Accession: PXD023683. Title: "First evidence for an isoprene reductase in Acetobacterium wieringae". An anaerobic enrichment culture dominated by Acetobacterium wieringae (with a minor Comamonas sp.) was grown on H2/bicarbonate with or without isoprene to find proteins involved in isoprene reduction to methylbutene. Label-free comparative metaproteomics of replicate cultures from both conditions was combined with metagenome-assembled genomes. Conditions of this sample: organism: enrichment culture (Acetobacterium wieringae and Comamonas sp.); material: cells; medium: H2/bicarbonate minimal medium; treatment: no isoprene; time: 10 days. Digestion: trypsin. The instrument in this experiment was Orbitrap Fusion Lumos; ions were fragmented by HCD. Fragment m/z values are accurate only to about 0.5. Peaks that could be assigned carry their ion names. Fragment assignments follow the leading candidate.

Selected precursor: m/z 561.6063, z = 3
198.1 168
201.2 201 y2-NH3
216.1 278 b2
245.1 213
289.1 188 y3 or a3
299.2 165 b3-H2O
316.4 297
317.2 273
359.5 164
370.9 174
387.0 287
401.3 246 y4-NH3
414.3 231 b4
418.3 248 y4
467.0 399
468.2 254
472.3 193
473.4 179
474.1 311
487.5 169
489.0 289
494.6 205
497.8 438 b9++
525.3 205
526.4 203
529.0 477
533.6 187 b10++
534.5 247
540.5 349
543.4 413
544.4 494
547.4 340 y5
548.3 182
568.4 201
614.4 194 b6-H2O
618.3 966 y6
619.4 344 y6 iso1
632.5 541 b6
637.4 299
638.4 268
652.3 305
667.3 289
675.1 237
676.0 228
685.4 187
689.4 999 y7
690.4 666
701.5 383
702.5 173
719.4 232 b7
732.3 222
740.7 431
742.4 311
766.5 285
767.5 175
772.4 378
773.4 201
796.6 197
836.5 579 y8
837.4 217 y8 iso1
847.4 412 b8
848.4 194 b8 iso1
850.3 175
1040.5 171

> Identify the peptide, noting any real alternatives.
#1 KSTPFASQM[+15.9949]AAEEAAK 0.99

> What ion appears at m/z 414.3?
At m/z 414.3: b4, corresponding to the first 4 residues (KSTP), charge 1+.